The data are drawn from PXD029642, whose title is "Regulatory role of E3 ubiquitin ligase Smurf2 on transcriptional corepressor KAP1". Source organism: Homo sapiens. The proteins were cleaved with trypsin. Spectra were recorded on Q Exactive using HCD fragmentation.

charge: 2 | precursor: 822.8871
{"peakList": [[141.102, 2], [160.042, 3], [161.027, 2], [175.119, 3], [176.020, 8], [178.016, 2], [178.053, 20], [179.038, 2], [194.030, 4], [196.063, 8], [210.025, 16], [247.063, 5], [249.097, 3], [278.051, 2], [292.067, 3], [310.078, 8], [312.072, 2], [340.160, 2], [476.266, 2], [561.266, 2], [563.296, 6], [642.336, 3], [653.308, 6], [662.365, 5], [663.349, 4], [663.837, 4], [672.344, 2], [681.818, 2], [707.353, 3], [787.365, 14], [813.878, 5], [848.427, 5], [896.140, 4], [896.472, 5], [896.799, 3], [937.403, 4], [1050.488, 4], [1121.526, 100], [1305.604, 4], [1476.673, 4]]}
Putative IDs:
1. APGGGPGTLDDSATIC[Carbamidomethyl]R - 0.99
Modified residues: carbamidomethylation on C16; Elemental formula: C66H109N21O26S; Bond coverage: 8 of 16; Neutral mass: 1643.760 Da; Order not shown by the fragments: P6-T8, S12-C16
Fragment ions:
mz,ion
141.10,a2
175.12,y1
340.16,b5
653.31,y12²⁺
681.82,y13²⁺
707.35,y6
787.37,y16²⁺
813.88,parent-H2O²⁺
937.40,y8
1050.49,y9
1305.60,y12
1476.67,y15